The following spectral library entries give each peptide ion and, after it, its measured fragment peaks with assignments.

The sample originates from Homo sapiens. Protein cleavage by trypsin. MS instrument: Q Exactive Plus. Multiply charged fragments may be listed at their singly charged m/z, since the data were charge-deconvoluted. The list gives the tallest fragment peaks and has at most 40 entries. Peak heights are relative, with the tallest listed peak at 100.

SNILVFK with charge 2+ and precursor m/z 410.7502
110.0713 4
115.0503 14
120.0808 25 Imm-F
129.0545 8
129.1022 68 y1-18
130.0862 25 y1-17
133.0857 31
136.0755 9
147.1127 57 y1
157.0610 23
158.6760 8
173.0809 63
174.0868 12 a2
175.1181 7
177.1120 9
185.0558 19 b2-17
199.1795 7 internal IL-28
202.0821 100 b2
213.1595 8 internal LV
217.1063 18
217.1323 7
219.1492 6
227.1770 11 internal IL
270.1446 48
294.1809 76 y2
298.1392 8 b3-17
315.1660 12 b3
326.2430 7 internal ILV
327.0781 10
369.1256 22
383.2277 33
393.2491 82 y3
473.2617 6
506.3332 77 y4
552.8157 10
577.2911 11
619.4175 65 y5
716.4293 8 y6-17
733.4583 8 y6
1115.6062 35
How sure: 0.99

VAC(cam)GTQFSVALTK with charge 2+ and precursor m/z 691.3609
110.0713 15
129.1020 75 y1-18
130.0866 15 y1-17
133.0426 75 Imm-C(cam)
136.0754 19
143.1175 53 a2
147.1124 15 y1
158.6848 20
171.1127 24 b2
173.0913 18
175.1188 26
200.1383 33
210.0249 20
232.0734 14 internal AC(cam)
248.1597 36 y2
260.1059 21
331.1385 43 b3
365.1907 21
374.1367 21
395.1001 24
451.1629 86
597.3020 38 y11-18(2+)
618.3818 36 y6
634.7147 33
645.3444 15
663.3324 16
750.4017 15
765.4433 45 y7
806.3926 15
828.4142 15
846.1032 17
863.4376 18
876.4729 18 y8-17
893.4987 36 y8
914.4619 19
979.4662 60
994.5499 16 y9
1051.5660 100 y10
1211.6017 94 y11
1327.6512 34
How sure: 0.99